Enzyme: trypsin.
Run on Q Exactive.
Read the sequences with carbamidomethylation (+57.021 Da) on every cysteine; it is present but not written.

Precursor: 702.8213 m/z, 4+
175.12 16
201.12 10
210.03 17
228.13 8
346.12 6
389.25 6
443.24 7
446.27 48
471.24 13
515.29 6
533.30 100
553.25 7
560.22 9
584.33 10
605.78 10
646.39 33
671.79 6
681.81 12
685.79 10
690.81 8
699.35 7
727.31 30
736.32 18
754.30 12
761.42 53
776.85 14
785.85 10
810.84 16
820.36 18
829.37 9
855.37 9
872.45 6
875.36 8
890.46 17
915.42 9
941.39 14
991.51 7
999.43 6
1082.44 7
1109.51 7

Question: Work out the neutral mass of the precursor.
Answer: It is 2807.256 Da, since (m/z − 1.00728) × 4 gives that value.

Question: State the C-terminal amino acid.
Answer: R = arginine.

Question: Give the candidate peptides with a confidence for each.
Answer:
1. LGYHLDTDGHTCTVSCTEDLSGTLR, confident, 99%

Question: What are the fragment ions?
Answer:
- 175.12: y1+
- 201.12: internal-TV
- 346.12: internal-TED
- 389.25: y3+
- 443.24: a4+
- 446.27: y4+
- 471.24: b4+
- 515.29: y5-H2O+
- 533.30: y5+
- 553.25: b15+++
- 584.33: b5+
- 605.78: b11++
- 646.39: y6+
- 685.79: b12++
- 699.35: b6+
- 727.31: b13-H2O++
- 736.32: b13++
- 761.42: y7+
- 776.85: b14-H2O++
- 785.85: b14++
- 820.36: b15-H2O++
- 829.37: b15++
- 872.45: y8-H2O+
- 890.46: y8+
- 915.42: b8+
- 991.51: y9+
- 1109.51: b10+

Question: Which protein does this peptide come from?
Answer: Mannan-binding lectin serine protease 2 (LOC106597909, A0A1S3QWE3), residues 161 to 185.

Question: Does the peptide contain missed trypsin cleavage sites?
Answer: The peptide contains none.

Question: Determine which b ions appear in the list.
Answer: b4, b5, b6, b8, b10, b11, b12, b13, b14 and b15.